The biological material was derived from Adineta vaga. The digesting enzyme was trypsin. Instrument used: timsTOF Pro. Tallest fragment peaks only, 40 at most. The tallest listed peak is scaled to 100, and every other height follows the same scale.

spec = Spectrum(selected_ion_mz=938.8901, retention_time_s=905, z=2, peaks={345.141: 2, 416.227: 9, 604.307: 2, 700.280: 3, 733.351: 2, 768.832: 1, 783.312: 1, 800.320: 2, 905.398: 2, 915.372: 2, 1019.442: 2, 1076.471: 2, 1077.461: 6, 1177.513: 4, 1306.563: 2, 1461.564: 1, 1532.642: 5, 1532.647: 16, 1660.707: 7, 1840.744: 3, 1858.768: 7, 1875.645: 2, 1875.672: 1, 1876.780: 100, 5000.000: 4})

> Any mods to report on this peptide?
Nope.

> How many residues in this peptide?
It contains 19 residues.

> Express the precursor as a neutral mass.
1875.766 Da; that is (m/z − 1.00728) times 2.

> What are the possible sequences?
TDQPEETGGGGDESTPGSR, almost certain

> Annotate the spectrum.
345.14 -> b3, 416.23 -> y4, 604.31 -> y6, 700.28 -> b6, 733.35 -> y7, 783.31 -> b7-H2O, 905.40 -> y9, 915.37 -> b9, 1019.44 -> y11, 1076.47 -> y12, 1177.51 -> y13, 1306.56 -> y14, 1461.56 -> b15, 1532.65 -> y16, 1660.71 -> y17, 1876.78 -> parent

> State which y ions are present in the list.
y4, y6, y7, y9, y11, y12, y13, y14, y16 and y17.